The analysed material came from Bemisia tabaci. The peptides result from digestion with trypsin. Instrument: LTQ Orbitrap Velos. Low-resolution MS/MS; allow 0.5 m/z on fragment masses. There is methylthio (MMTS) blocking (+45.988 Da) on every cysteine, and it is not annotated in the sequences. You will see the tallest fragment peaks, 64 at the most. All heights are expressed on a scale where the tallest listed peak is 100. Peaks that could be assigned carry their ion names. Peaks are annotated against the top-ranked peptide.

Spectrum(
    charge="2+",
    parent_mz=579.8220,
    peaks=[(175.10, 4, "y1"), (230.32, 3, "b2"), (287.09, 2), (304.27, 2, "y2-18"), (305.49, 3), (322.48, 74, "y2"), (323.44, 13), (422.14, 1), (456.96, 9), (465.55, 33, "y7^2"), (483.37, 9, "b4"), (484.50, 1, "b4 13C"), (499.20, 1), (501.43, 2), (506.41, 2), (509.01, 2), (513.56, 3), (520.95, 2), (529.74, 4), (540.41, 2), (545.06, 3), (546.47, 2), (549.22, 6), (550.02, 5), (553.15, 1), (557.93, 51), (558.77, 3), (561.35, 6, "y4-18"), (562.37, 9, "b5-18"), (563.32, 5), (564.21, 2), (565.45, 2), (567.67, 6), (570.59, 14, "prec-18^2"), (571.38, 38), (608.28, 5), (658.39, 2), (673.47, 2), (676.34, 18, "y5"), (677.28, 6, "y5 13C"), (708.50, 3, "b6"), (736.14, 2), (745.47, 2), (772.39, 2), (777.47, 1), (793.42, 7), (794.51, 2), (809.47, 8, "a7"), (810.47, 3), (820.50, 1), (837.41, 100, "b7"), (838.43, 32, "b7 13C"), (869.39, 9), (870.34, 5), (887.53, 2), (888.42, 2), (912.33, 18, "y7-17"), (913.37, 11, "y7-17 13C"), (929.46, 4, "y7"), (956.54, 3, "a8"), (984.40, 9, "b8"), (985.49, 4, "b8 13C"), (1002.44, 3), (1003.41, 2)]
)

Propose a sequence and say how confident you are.
TKPRPQEFR (prob. 0.99)

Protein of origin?
NADH dehydrogenase [ubiquinone] 1 alpha subcomplex subunit 7 (BEMITA_LOCUS2905, A0A9P0A3T5), residues 2 to 10.

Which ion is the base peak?
The ion b7 accounts for m/z 837.41: the first 7 residues (TKPRPQE), charge 1+.

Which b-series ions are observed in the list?
b2, b4, b6, b7 and b8.

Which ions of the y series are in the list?
y1, y2, y5 and y7.